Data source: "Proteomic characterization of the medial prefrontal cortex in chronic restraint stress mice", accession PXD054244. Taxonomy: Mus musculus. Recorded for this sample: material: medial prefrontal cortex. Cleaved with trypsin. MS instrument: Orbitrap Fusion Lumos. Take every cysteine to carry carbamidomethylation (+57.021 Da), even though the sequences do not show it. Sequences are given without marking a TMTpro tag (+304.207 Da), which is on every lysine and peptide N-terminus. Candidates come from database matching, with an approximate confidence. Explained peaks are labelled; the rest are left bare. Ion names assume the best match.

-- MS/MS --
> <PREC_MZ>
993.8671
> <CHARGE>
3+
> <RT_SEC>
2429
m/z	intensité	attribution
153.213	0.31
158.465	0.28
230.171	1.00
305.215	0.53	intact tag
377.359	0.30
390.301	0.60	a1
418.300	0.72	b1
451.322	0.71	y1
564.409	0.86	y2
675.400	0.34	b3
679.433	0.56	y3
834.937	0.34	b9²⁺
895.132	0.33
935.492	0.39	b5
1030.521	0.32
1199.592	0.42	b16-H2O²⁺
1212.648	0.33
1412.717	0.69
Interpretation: IQEMEKGDESSTDLEDLK (90%)
Modifications: only the fixed ones; Monoisotopic mass: 2978.5576 Da; Precursor error: +7.3 ppm; Explained intensity: 61%; Backbone bonds with an ion: 7 of 17; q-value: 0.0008; From protein: Protein spire homolog 1 (Spire1, Q52KF3); Taxon: Mus musculus; Residues the ladder does not order: Q2-E3, M4-E5, K6-E9, S10-E15